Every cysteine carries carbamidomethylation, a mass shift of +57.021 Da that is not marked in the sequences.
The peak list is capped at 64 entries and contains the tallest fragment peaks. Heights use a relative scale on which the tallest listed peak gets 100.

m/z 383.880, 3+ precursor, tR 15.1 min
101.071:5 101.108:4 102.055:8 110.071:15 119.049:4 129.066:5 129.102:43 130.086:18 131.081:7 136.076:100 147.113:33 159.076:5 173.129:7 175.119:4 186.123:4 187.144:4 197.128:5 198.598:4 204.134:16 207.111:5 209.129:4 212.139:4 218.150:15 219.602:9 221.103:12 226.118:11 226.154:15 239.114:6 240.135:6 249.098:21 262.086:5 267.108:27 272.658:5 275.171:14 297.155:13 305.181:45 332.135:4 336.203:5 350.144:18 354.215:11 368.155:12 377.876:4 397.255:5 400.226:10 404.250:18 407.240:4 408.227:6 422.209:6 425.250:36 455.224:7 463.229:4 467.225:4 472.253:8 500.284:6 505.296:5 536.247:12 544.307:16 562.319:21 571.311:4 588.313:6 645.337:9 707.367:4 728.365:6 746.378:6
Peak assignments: y1 +K (147.113), y2 +A (218.150), y3 +S (305.181), y4 +V (404.250), y5 +T (505.296), y6 +G (562.319), b2 +KP (226.154), b3 +Q (354.215), b4 +A (425.250), b5 +Y (588.313), b6 +G (645.337), b7 +T (746.378), y1-H2O (129.102), y1-NH3 (130.086), y6-H2O (544.307), y6-H2O^2 (272.658), y7-H2O (707.367), b2-NH3 (209.129), b3-H2O (336.203), b4-H2O (407.240), b4-NH3 (408.227), b7-H2O (728.365), a1 (101.108), a4 (397.255), precursor-H2O^3 (377.876), internal-GT-CO (131.081), internal-GT (159.076), internal-PQ (226.118), internal-PQA (297.155), Q immonium (101.071), Y immonium (136.076)
Proposed peptides:
- KPQAYGTVSAK (0.99)
Modifications: none; Formula: C51H84N14O16; Calculated mass: 1148.6190 Da; Observed mass: 1148.618 Da

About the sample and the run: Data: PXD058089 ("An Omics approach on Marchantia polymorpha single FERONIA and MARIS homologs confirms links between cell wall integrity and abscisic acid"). Origin (species): Marchantia polymorpha. The protease here was trypsin. Mass spectrometer: Q Exactive Plus. Fragmentation method: HCD.